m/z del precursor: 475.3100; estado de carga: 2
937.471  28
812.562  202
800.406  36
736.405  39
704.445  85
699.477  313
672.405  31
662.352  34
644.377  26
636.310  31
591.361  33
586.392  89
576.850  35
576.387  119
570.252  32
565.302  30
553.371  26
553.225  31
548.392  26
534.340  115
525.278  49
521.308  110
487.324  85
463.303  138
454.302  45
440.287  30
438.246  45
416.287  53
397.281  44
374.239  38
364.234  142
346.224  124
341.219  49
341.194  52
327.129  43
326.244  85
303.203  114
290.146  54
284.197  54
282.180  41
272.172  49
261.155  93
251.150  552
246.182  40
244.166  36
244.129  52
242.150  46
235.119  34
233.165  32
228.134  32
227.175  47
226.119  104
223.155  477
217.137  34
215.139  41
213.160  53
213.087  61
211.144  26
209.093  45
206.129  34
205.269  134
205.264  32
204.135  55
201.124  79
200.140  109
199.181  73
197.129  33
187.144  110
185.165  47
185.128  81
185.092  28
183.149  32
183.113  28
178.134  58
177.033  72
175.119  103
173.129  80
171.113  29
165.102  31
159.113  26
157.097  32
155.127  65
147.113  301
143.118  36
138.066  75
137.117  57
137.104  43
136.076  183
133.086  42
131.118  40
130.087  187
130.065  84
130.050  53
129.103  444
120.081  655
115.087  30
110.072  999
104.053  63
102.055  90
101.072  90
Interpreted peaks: [(110.072, "imm(H)"), (251.150, "b2"), (223.155, "a2"), (129.103, "y1-H2O"), (699.477, "y7"), (147.113, "y1"), (812.562, "y8"), (130.087, "y1-NH3"), (364.234, "b3"), (463.303, "b4"), (346.224, "b3-H2O"), (534.340, "b5"), (303.203, "y3"), (586.392, "y6"), (326.244, "internal LIV"), (487.324, "y5"), (704.445, "b7"), (185.128, "internal AI"), (199.181, "internal LI-CO"), (284.197, "internal IVA"), (416.287, "y4"), (213.160, "internal IV"), (341.219, "internal VAIG"), (227.175, "internal LI"), (185.165, "internal IV-CO"), (242.150, "internal AIG"), (397.281, "internal LIVA"), (246.182, "y2"), (244.166, "y5++"), (143.118, "internal VA-CO"), (157.097, "internal GV"), (171.113, "internal VA")]
Interpretation: HLIVAIGVK (likely) / HLIVLINK (unlikely)
The fragments do not clearly separate these candidates.

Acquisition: The sample was sourced from Homo sapiens. Peptides were produced with trypsin as the protease. Peptides were fragmented with HCD.